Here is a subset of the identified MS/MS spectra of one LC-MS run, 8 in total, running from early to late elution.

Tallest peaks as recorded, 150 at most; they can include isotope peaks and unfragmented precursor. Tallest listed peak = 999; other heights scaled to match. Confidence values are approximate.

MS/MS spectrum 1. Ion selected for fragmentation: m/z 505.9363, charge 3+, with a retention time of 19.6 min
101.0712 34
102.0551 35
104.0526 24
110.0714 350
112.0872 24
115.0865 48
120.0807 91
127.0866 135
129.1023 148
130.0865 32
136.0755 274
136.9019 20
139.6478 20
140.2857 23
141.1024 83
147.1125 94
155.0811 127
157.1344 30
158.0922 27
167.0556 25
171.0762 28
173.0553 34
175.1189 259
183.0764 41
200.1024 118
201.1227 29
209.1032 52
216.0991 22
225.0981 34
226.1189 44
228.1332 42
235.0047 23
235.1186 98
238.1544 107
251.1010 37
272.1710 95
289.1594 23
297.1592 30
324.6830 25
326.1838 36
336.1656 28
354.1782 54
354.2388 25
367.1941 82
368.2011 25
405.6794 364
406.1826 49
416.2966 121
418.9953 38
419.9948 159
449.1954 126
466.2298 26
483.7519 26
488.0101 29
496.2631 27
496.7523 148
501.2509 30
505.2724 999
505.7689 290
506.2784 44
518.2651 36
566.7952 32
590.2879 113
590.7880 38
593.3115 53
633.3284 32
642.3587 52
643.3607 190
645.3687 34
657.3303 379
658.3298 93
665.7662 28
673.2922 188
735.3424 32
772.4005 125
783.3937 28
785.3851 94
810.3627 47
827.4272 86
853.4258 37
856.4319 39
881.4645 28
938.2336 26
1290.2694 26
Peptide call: AQLAPHAPHPSHPR
Confidence: 0.99
Runners-up: none found
Protein match: Stromal interaction molecule 2 (STIM2, Q9P246); Measured neutral mass: 1514.787 Da; Residues whose order the peaks leave open: A1-Q2, L3-A4, H6-A7, P8-H9, S11-H12
Peak labels:
- 110.0714: H immonium
- 175.1189: y_1
- 200.1024: b_2
- 272.1710: y_2
- 827.4272: y_7
- 367.1941: b_4-NH3
- 593.3115: y_5
- 183.0764: b_2-NH3
- 518.2651: y_9^2+
- 101.0712: Q immonium
- 566.7952: y_10^2+
- 297.1592: y_5^2+
- 496.2631: y_4
- 158.0922: y_1-NH3
- 368.2011: b_4-NH3 M+1
- 112.0872: R-NH3 immonium

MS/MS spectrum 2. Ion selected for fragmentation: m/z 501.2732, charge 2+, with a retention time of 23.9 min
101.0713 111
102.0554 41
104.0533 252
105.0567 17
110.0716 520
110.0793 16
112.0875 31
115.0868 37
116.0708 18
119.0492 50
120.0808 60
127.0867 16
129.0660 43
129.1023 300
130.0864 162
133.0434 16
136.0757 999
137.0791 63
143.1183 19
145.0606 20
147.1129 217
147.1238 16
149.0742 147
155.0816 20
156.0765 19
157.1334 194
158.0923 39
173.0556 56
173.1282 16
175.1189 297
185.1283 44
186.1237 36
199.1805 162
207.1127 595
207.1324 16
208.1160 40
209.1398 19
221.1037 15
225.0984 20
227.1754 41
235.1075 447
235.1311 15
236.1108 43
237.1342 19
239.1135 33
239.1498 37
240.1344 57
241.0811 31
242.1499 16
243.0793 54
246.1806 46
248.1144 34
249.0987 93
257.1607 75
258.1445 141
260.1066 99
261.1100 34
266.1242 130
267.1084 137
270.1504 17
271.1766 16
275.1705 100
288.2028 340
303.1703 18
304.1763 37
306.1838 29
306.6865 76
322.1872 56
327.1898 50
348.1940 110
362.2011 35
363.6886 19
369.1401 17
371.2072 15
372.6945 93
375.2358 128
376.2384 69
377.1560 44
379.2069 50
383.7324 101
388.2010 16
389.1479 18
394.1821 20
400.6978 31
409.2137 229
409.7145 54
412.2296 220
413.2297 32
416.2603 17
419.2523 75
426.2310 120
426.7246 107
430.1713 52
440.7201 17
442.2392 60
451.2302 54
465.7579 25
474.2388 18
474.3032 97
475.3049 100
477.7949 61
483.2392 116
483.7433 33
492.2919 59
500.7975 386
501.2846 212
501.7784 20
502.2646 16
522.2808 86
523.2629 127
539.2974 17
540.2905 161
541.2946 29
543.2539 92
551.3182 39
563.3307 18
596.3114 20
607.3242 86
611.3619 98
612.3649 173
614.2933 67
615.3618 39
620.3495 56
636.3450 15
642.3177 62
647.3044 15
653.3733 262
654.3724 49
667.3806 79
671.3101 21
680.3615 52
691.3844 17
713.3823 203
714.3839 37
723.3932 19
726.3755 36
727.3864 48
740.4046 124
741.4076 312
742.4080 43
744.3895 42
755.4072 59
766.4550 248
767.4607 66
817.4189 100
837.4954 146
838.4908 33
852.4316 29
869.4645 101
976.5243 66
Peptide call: AIHEYLQK
Confidence: 0.99
Runners-up: none found
Protein match: Nesprin-1 (SYNE1, Q8NF91); Measured neutral mass: 1000.532 Da; Residues whose order the peaks leave open: none
Peak labels:
- 136.0757: Y immonium
- 110.0716: H immonium
- 129.1023: y_1-H2O
- 409.2137: y_6^2+
- 147.1129: y_1
- 157.1334: a_2
- 130.0864: y_1-NH3
- 258.1445: y_2-NH3
- 101.0713: Q immonium
- 817.4189: y_6
- 275.1705: y_2
- 543.2539: internal IHEY
- 257.1607: y_2-H2O
- 614.2933: b_5
- 137.0791: Y immonium M+1
- 322.1872: b_3
- 451.2302: b_4
- 409.7145: y_6^2+ M+1
- 680.3615: y_5
- 430.1713: internal HEY
- 185.1283: b_2
- 102.0554: E immonium
- 551.3182: y_4
- 304.1763: b_3-H2O
- 400.6978: y_6-NH3^2+
- 465.7579: y_7^2+
Another precursor seems to contribute: YALIQHQK (2+, m/z 500.78): b_2 235.1075, b_3 348.1940, y_3 412.2296, y_4 540.2905, y_5 653.3733, y_6 766.4550, y_7 837.4954

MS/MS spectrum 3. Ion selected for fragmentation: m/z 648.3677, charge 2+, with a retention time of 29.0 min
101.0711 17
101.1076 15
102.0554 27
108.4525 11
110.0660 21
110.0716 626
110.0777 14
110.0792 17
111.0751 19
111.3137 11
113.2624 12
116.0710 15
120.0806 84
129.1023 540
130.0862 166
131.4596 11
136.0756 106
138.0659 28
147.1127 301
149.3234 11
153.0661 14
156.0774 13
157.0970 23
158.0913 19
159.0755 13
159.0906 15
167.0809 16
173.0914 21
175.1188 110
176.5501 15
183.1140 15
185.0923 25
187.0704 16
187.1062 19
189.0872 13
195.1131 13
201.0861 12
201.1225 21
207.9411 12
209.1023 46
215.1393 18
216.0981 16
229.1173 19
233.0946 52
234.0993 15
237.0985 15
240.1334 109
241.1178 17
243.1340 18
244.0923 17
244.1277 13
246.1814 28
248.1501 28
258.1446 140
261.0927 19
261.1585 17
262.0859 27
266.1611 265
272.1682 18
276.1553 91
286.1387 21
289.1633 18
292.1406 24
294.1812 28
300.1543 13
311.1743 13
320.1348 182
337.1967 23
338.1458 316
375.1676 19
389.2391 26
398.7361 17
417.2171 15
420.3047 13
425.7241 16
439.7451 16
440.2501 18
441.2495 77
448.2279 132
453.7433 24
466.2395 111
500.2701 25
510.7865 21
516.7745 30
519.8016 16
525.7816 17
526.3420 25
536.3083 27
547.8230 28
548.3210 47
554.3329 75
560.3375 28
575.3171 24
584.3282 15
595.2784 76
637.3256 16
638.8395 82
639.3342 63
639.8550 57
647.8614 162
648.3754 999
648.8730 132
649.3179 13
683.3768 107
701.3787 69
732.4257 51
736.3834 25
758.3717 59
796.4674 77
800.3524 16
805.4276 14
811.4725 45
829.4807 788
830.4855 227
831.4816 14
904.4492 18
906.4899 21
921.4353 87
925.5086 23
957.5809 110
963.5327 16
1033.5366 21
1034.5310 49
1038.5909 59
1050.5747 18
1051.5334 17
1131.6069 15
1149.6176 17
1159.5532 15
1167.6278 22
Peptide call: KELEHVNLSVK
Confidence: 0.99
Runners-up: none found
Protein match: Golgin subfamily A member 4 (GOLGA4, Q13439); Measured neutral mass: 1294.721 Da; Residues whose order the peaks leave open: none
Peak labels:
- 110.0716: H immonium
- 129.1023: y_1-H2O
- 147.1127: y_1
- 130.0862: y_1-NH3
- 258.1446: b_2
- 240.1334: b_2-H2O
- 796.4674: y_7
- 1038.5909: y_9
- 639.8550: p-NH3^2+
- 516.7745: b_9-H2O^2+
- 246.1814: y_2
- 560.3375: y_5
- 102.0554: E immonium
- 500.2701: b_4
- 575.3171: b_10^2+
- 925.5086: y_8
- 1167.6278: y_10
- 1033.5366: b_9-NH3
- 111.0751: H immonium M+1
- 398.7361: y_7^2+
- 1149.6176: b_10
- 525.7816: b_9^2+
- 241.1178: b_2-NH3
- 637.3256: b_5
- 425.7241: b_7^2+
- 519.8016: y_9^2+
- 963.5327: b_8
- 584.3282: y_10^2+
- 1131.6069: b_10-H2O
- 417.2171: b_7-NH3^2+
- 101.1076: a_1

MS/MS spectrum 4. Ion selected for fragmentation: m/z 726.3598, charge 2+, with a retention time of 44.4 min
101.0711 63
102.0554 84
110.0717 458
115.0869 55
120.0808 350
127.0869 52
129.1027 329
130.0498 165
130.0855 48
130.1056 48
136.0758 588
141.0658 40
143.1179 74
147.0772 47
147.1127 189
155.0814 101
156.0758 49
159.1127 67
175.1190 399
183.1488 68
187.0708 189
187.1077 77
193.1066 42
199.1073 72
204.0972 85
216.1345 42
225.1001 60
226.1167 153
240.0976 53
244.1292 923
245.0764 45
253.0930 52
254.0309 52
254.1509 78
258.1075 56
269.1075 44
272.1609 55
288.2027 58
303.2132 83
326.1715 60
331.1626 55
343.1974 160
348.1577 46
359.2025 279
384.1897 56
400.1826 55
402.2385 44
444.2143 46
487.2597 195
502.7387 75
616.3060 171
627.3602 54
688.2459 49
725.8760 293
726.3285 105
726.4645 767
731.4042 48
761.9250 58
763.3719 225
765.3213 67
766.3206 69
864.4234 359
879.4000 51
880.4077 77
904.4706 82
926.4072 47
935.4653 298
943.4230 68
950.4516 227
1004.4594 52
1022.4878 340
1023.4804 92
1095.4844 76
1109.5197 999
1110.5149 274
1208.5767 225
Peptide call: SGVVSSATFEQPSR
Confidence: 0.99
Runners-up: none found
Protein match: CDP-diacylglycerol--glycerol-3-phosphate 3-phosphatidyltransferase, mitochondrial (PGS1, Q32NB8); Measured neutral mass: 1450.705 Da; Residues whose order the peaks leave open: S1-V3, P12-S13
Peak labels:
- 1109.5197: y_10
- 244.1292: b_3
- 175.1190: y_1
- 864.4234: y_7
- 120.0808: F immonium
- 1022.4878: y_9
- 935.4653: y_8
- 359.2025: y_3
- 1110.5149: y_10 M+1
- 1208.5767: y_11
- 763.3719: y_6
- 487.2597: y_4
- 616.3060: y_5
- 343.1974: b_4
- 226.1167: b_3-H2O
- 102.0554: E immonium
- 187.1077: internal VS
- 502.7387: y_9-H2O^2+
- 159.1127: internal VS-CO
- 101.0711: Q immonium
- 258.1075: internal EQ
- 240.0976: internal EQ-H2O
- 216.1345: a_3

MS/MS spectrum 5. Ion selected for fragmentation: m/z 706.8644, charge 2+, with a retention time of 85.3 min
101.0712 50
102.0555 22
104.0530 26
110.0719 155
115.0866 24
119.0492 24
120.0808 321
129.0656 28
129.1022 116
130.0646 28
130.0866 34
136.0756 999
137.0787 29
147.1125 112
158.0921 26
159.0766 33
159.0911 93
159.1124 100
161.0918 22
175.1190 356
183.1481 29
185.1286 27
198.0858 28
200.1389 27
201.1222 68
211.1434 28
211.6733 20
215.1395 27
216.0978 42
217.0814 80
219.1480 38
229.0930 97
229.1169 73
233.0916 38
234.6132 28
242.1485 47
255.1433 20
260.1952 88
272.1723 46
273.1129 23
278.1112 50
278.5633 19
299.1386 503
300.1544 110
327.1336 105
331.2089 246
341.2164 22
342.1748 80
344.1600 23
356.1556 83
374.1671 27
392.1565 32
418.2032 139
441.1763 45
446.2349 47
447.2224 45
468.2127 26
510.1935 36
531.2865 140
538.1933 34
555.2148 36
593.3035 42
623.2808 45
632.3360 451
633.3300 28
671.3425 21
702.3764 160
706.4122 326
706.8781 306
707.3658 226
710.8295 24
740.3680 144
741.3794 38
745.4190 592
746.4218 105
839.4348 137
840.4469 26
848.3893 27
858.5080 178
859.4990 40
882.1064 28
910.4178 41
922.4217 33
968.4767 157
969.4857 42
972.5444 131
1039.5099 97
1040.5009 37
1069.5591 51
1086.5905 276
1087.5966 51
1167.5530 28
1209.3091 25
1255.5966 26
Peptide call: YYNNLLTIQDR
Confidence: 0.99
Runners-up: none found
Protein match: Alpha-N-acetylneuraminate alpha-2,8-sialyltransferase ST8SIA3 (ST8SIA3, O43173); Measured neutral mass: 1411.714 Da; Residues whose order the peaks leave open: Q9-D10
Peak labels:
- 136.0756: Y immonium
- 745.4190: y_6
- 299.1386: a_2
- 632.3360: y_5
- 175.1190: y_1
- 1086.5905: y_9
- 858.5080: y_7
- 531.2865: y_4
- 418.2032: y_3
- 972.5444: y_8
- 327.1336: b_2
- 746.4218: y_6 M+1
- 229.0930: internal NN
- 342.1748: internal NNL
- 1069.5591: y_9-NH3
- 1087.5966: y_9 M+1
- 101.0712: Q immonium
- 278.1112: internal YN
- 242.1485: internal IQ
- 441.1763: b_3
- 555.2148: b_4
- 538.1933: b_4-NH3
- 392.1565: internal YNN
- 137.0787: Y immonium M+1
- 215.1395: internal LT
- 158.0921: y_1-NH3
- 341.2164: internal NLL

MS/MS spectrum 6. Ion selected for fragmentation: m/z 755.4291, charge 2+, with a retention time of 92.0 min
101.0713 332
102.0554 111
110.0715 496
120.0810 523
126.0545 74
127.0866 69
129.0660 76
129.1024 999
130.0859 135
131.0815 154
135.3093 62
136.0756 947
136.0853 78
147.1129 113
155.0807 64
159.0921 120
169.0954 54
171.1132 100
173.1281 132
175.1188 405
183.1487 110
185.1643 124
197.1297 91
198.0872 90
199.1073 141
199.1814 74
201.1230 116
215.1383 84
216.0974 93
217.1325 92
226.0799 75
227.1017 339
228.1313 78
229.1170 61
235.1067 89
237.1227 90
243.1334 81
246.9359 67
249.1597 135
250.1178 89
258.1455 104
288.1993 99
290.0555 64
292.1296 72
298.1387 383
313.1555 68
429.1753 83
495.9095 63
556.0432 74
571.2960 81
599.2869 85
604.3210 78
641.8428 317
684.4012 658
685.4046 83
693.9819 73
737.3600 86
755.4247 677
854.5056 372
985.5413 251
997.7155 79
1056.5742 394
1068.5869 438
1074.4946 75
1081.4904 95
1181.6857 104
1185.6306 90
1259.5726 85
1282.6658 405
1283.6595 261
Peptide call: KVPEAMGLPEAVLR
Confidence: 0.99
Runners-up: none found
Protein match: Inositol 1,4,5-trisphosphate receptor-interacting protein (ITPRIP, Q8IWB1); Measured neutral mass: 1508.844 Da; Residues whose order the peaks leave open: K1-V2, G7-L8, P9-V12
Peak labels:
- 755.4247: p^2+
- 684.4012: y_6
- 1282.6658: y_12
- 175.1188: y_1
- 1056.5742: y_10
- 298.1387: internal PEA
- 854.5056: y_8
- 641.8428: y_12^2+
- 1283.6595: y_12 M+1
- 985.5413: y_9
- 102.0554: E immonium
- 288.1993: y_2
- 1185.6306: y_11
- 599.2869: internal PEAMGL
- 685.4046: y_6 M+1
- 429.1753: internal PEAM

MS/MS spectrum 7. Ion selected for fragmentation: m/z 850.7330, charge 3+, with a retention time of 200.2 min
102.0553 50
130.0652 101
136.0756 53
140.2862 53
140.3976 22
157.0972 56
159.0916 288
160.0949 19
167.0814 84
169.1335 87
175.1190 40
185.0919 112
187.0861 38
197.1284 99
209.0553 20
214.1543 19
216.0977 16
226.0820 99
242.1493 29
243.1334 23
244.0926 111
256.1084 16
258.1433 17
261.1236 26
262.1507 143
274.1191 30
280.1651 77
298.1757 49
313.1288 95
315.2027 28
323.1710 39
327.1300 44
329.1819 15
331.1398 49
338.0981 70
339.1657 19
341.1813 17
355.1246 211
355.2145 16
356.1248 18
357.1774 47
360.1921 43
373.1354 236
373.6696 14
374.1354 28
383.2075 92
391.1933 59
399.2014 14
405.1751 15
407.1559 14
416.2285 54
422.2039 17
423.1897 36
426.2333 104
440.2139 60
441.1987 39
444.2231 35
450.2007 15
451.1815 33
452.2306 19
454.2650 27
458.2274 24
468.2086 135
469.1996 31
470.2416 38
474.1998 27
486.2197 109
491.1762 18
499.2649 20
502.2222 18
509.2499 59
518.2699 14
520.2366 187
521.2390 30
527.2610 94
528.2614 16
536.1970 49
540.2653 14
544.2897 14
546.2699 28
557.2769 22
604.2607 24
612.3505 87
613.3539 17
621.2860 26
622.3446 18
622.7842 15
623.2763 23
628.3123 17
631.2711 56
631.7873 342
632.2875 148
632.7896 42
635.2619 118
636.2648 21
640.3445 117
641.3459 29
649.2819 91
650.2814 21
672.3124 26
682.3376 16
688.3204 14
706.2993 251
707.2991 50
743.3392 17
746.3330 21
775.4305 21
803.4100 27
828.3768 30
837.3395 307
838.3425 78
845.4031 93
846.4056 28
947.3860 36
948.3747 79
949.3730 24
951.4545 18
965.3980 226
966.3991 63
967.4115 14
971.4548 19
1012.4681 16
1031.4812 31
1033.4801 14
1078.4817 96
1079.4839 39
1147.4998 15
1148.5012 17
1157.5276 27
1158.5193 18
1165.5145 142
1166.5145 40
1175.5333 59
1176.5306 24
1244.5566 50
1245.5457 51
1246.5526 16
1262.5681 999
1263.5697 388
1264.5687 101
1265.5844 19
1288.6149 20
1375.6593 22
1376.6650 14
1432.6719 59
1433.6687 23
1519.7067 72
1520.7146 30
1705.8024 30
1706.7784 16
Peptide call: ENEIYPVWSGLPSLQMADEESR
Confidence: 0.99
Runners-up: none found
Protein match: Prolactin (PRL, P01236); Measured neutral mass: 2549.177 Da; Residues whose order the peaks leave open: E1-N2
Peak labels:
- 1262.5681: y_11
- 1263.5697: y_11 M+1
- 631.7873: y_11^2+
- 837.3395: y_7
- 159.0916: W immonium
- 706.2993: y_6
- 373.1354: b_3
- 965.3980: y_8
- 355.1246: b_3-H2O
- 520.2366: y_4
- 632.2875: y_11^2+ M+1
- 262.1507: y_2
- 1165.5145: y_10
- 468.2086: b_4-H2O
- 635.2619: y_5
- 640.3445: internal PVWSGL
- 185.0919: internal PS
- 244.0926: b_2
- 486.2197: b_4
- 426.2333: internal PSLQ
- 1264.5687: y_11 M+2
- 197.1284: internal PV
- 226.0820: b_2-H2O
- 1078.4817: y_9
- 313.1288: internal WSG-H2O
- 527.2610: internal PVWSG
- 845.4031: b_7
- 383.2075: internal PVW
- 649.2819: b_5
- 169.1335: internal PV-CO
- 167.0814: internal PS-H2O
- 948.3747: y_8-NH3
- 838.3425: y_7 M+1
- 280.1651: internal LPS-H2O
- 1519.7067: y_14
- 966.3991: y_8 M+1
- 1175.5333: b_10
- 1432.6719: y_13
- 391.1933: y_3
- 157.0972: internal PS-CO
- 631.2711: b_5-H2O
- 136.0756: Y immonium
- 1245.5457: y_11-NH3
- 1244.5566: y_11-H2O
- 102.0553: a_1
- 707.2991: y_6 M+1
- 298.1757: internal LPS
- 331.1398: internal WSG
- 357.1774: internal NEI
- 360.1921: internal YPV
- 632.7896: y_11^2+ M+2
- 1166.5145: y_10 M+1
- 175.1190: y_1
- 1079.4839: y_9 M+1
- 470.2416: internal PVWS
- 947.3860: y_8-H2O
- 444.2231: internal WSGL
- 1031.4812: b_8
- 521.2390: y_4 M+1
- 1520.7146: y_14 M+1
- 274.1191: internal WS
- 828.3768: b_7-NH3
- 242.1493: internal LQ
- 641.3459: internal PVWSGL M+1
- 846.4056: b_7 M+1
- 374.1354: b_3 M+1
- 546.2699: internal YPVW
- 474.1998: y_8-H2O^2+
- 1157.5276: b_10-H2O
- 261.1236: internal YP
- 621.2860: a_5
- 458.2274: a_4
- 1176.5306: b_10 M+1
- 949.3730: y_8-NH3 M+1
- 623.2763: y_11-NH3^2+
- 1433.6687: y_13 M+1
- 243.1334: internal EI
- 1375.6593: y_12
- 557.2769: internal PSLQM
- 636.2648: y_5 M+1
- 746.3330: b_6
- 650.2814: b_5 M+1
- 1288.6149: b_11
- 214.1543: internal LQ-CO
- 339.1657: internal NEI-H2O
- 160.0949: W immonium M+1
- 356.1248: b_3-H2O M+1
- 951.4545: y_17^2+
- 502.2222: y_4-H2O
- 628.3123: internal PSLQMA
- 1148.5012: y_10-H2O M+1
- 258.1433: internal SGL
- 256.1084: internal WS-H2O
- 528.2614: internal PVWSG M+1
- 1246.5526: y_11-NH3 M+1
- 216.0977: a_2
- 329.1819: internal SLQ
- 1147.4998: y_10-H2O
- 622.7842: y_11-H2O^2+
- 1376.6650: y_12 M+1

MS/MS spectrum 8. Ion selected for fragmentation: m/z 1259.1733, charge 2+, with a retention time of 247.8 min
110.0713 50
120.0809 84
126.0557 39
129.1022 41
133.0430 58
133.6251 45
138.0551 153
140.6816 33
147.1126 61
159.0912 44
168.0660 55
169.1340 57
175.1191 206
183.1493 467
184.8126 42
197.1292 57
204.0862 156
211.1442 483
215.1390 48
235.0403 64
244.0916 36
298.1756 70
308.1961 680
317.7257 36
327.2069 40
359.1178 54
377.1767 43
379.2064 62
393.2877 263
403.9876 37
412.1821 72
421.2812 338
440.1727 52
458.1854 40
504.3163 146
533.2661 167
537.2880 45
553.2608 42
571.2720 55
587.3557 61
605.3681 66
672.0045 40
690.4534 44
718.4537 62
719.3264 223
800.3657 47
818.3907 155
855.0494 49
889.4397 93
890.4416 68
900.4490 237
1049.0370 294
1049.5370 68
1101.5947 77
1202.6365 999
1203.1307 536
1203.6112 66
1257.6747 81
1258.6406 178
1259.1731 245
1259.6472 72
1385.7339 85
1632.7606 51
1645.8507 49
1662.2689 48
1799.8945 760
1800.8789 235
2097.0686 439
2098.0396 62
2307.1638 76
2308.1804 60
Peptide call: LPPLPVTPGMEGAGVVIAVGEGVSDR
Confidence: 0.99
Runners-up: none found
Protein match: Synaptic vesicle membrane protein VAT-1 homolog (VAT1, Q99536); Measured neutral mass: 2516.332 Da; Residues whose order the peaks leave open: P5-T7, P8-G9, M10-E11, G12-V15, V16-I17, G20-E21, G22-V23, S24-D25
Peak labels:
- 1202.6365: y_25^2+
- 1799.8945: y_19
- 308.1961: b_3
- 1203.1307: y_25^2+ M+1
- 211.1442: b_2
- 183.1493: a_2
- 2097.0686: y_22
- 421.2812: b_4
- 1049.0370: y_22^2+
- 393.2877: a_4
- 1259.1731: p^2+
- 900.4490: y_19^2+
- 719.3264: y_7
- 175.1191: y_1
- 533.2661: y_5
- 818.3907: y_8
- 504.3163: internal PPLPV
- 889.4397: y_9
- 1385.7339: y_15
- 1101.5947: y_11
- 2307.1638: y_24
- 298.1756: internal PVT
- 890.4416: y_9 M+1
- 1049.5370: y_22^2+ M+1
- 605.3681: internal PPLPVT
- 718.4537: b_7
- 2308.1804: y_24 M+1
- 197.1292: internal PV
- 169.1340: internal PV-CO
- 1645.8507: y_17
- 690.4534: a_7
- 377.1767: y_3
- 244.0916: internal GEG

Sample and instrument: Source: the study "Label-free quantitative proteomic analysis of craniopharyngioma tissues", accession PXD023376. Source organism: Homo sapiens. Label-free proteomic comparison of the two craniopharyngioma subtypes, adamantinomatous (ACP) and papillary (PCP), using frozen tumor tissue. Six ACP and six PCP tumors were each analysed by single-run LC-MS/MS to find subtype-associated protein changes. Frozen tumor tissue digested with trypsin; label-free nanoLC-MS/MS on Ultimate 3000 RSLC with EASY-Spray C18 50 cm column coupled to Q Exactive Plus, data-dependent top-15 HCD acquisition. The peptides come from proteins digested with trypsin. Spectra from Q Exactive Plus, fragmentation method HCD.